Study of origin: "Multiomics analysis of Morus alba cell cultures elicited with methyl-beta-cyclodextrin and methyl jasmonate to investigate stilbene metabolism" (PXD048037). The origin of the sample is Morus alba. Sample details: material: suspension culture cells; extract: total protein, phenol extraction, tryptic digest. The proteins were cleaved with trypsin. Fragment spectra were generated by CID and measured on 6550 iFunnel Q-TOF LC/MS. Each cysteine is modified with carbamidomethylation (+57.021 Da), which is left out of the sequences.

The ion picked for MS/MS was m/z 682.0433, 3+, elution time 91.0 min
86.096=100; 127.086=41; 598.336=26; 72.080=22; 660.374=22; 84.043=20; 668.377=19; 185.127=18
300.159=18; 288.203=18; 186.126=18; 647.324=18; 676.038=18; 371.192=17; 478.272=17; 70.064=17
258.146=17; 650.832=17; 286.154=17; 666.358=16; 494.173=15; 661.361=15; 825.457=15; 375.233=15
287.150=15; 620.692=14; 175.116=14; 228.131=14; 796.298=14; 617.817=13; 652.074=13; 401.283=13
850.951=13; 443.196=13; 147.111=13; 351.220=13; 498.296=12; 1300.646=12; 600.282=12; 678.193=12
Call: no confident match